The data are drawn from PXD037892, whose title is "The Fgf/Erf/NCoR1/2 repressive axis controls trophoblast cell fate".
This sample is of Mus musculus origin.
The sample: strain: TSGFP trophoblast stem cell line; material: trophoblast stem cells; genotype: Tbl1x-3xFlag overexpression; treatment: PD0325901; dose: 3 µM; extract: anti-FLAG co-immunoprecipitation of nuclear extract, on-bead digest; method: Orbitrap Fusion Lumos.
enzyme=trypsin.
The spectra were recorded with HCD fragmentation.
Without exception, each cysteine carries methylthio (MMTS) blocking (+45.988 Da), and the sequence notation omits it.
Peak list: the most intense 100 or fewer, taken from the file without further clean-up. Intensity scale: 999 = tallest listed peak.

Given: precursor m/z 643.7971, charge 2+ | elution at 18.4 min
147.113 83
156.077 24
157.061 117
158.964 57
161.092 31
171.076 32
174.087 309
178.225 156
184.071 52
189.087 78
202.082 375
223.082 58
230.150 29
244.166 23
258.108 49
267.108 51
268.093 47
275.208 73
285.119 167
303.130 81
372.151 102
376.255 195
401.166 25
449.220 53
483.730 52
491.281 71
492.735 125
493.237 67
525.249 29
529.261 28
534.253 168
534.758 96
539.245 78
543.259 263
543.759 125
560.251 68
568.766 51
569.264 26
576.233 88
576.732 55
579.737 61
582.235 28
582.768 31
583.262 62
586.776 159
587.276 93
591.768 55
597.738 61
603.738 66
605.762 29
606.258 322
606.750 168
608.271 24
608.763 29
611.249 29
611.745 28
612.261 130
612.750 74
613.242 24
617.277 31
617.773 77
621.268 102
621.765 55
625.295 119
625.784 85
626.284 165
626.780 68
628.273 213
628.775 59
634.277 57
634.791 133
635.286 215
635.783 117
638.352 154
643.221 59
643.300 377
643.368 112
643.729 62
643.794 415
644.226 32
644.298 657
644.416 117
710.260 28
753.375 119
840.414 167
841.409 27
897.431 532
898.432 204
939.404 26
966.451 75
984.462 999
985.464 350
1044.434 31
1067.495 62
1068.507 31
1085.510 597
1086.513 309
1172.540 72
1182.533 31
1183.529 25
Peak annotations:
  147.113 y1
  275.208 y2
  376.255 y3
  491.281 y4
  638.352 y5
  753.375 y6
  840.414 y7
  897.431 y8
  449.220 y8++
  984.462 y9
  492.735 y9++
  1085.510 y10
  543.259 y10++
  1172.540 y11
  586.776 y11++
  202.082 b2
  303.130 b3
  966.451 y9-H2O
  483.730 y9-H2O++
  1067.495 y10-H2O
  534.253 y10-H2O++
  184.071 b2-H2O
  285.119 b3-H2O
  372.151 b4-H2O
  174.087 a2
  634.791 p-H2O++
  635.286 p-NH3++
  643.794 p++
  161.092 internal ST-CO
  171.076 internal ST-H2O
  189.087 internal ST
  230.150 internal TK
  493.237 y9++ isotope
  534.758 y10-H2O++ isotope
  543.759 y10++ isotope
  587.276 y11++ isotope
  635.783 p-NH3++ isotope
  898.432 y8 isotope
  985.464 y9 isotope
  1068.507 y10-H2O isotope
  1086.513 y10 isotope
Proposed peptide: NSTSGSDFDTKK
Confidence: almost certain
Modifications: none | Error: +0.8 ppm | Matched intensity: 60% | Bonds covered: 11 of 11 | Protein's organism: Mus musculus | Residues the ladder does not order: none